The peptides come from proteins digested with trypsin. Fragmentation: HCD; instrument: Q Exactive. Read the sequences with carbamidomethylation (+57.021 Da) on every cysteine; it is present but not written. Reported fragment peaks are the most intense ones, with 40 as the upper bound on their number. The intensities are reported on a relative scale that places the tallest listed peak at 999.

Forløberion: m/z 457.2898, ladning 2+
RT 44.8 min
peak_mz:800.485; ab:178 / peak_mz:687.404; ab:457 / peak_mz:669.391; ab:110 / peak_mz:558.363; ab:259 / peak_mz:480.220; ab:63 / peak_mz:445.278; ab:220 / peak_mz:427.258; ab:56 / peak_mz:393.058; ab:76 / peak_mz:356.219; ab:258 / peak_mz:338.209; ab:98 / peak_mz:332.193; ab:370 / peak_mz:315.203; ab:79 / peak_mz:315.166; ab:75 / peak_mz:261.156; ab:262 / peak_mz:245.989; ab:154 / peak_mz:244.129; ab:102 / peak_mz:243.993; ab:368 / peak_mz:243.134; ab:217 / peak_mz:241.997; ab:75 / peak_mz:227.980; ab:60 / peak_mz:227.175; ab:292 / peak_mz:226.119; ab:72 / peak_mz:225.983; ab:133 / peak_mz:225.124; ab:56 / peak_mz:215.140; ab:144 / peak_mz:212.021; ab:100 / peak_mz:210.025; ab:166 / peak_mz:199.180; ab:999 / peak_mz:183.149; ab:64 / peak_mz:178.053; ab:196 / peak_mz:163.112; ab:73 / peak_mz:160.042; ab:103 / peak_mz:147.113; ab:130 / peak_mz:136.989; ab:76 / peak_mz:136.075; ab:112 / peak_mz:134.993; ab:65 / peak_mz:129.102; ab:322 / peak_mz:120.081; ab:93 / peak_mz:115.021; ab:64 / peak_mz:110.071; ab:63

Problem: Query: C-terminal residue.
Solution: Lysine (K)

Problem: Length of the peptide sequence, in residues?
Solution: 8 amino acid residues.

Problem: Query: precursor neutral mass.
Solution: 912.565 Da, the result of (m/z minus 1.00728) times 2.

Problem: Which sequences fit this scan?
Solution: LLEIIANK (99%)

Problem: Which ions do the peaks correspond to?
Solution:
y1-H2O 129.102
y1 147.113
a2 199.180
internal LE-CO 215.140
internal LE-H2O 225.124
b2 227.175
internal LE 243.134
y2-NH3 244.129
y2 261.156
y3-NH3 315.166
y3 332.193
b3-H2O 338.209
b3 356.219
internal EIIA 427.258
y4 445.278
y5 558.363
y6-H2O 669.391
y6 687.404
y7 800.485

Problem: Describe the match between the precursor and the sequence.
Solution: The error is +0.7 ppm, given a calculated m/z of 457.2895.

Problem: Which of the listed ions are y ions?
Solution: y1, y2, y3, y4, y5, y6 and y7.

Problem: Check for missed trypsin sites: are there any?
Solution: It has none.